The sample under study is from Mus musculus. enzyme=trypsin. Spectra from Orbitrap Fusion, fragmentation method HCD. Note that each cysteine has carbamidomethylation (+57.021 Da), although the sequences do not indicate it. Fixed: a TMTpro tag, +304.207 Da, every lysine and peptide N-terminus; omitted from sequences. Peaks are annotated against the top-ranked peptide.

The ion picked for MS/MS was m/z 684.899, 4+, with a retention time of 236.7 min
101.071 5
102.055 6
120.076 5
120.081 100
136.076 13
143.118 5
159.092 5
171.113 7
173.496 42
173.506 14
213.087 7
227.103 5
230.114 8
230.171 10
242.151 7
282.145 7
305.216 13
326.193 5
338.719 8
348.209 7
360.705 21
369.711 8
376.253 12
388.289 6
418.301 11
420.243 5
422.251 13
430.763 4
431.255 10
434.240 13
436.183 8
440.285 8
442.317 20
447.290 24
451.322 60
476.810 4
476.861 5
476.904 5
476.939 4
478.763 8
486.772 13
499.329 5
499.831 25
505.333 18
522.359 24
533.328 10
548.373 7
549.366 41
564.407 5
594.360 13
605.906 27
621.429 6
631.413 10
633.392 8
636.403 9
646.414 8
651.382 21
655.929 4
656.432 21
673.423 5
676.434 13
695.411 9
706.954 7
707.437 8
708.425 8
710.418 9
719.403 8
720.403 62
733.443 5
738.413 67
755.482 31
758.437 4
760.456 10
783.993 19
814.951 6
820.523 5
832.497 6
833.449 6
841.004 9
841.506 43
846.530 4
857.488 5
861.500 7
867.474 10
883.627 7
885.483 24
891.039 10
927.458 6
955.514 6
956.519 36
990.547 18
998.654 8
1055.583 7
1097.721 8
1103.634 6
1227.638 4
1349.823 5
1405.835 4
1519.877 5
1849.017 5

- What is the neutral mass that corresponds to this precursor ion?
  2735.567 Da; that is (m/z − 1.00728) times 4.

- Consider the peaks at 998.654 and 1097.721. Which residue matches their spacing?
  The interval measures 99.067 and matches valine (V), residue mass 99.068.

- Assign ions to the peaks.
  * 451.322 = y1
* 883.627 = y2
* 442.317 = y2^2
* 998.654 = y3
* 499.831 = y3^2
* 1097.721 = y4
* 549.366 = y4^2
* 605.906 = y5^2
* 656.432 = y6^2
* 706.954 = y7^2
* 755.482 = y8^2
* 783.993 = y9^2
* 841.506 = y10^2
* 891.039 = y11^2
* 376.253 = b1
* 447.290 = b2
* 594.360 = b3
* 651.382 = b4
* 738.413 = b5
* 885.483 = b6
* 956.519 = b7
* 1055.583 = b8
* 1227.638 = b10
* 832.497 = y10-H2O^2
* 720.403 = b5-H2O
* 867.474 = b6-H2O
* 710.418 = a5
* 857.488 = a6
* 143.118 = internal AV-CO
* 171.113 = internal AV
* 120.081 = F immonium
* 305.216 = tag ion

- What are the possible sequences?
  AAFGSFAVN(deam)GPTTLVDKK 99%

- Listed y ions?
  y1, y2, y3, y4, y5, y6, y7, y8, y9, y10 and y11.

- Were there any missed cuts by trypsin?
  1, namely after K17.